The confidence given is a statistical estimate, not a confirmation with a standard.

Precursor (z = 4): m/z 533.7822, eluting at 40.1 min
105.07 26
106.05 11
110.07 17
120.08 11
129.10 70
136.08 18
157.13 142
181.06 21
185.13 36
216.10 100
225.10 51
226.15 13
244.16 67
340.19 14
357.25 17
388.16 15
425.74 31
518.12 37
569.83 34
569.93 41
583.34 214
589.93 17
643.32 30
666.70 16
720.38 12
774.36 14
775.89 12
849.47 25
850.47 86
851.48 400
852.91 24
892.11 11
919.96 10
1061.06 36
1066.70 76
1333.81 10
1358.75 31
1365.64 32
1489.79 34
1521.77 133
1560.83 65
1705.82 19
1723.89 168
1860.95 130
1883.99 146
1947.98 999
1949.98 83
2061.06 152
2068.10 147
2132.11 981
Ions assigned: 110.07 (imm. H); 129.10 (y1-H2O); 136.08 (imm. Y); 157.13 (a2); 185.13 (b2); 225.10 (int SH); 226.15 (y2-H2O); 244.16 (y2); 340.19 (int LPE); 357.25 (y3); 388.16 (int SHY); 583.34 (y5); 643.32 (b6); 774.36 (b7); 1358.75 (y11); 1489.79 (y12); 1560.83 (y13); 1723.89 (y14); 1860.95 (y15); 1883.99 (y16-CH4SO); 1947.98 (y16); 2061.06 (y17); 2132.11 (precursor)
Peptide call: AISHYAMMKKM(ox)QLPELPK (0.65); AISHYAMM(ox)KKMQLPELPK (0.30)
These differ only in where the modification sits.
Precursor neutral mass: 2131.100 Da

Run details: Sample species: Bos taurus. Data were acquired on peptides that had not been treated with a protease.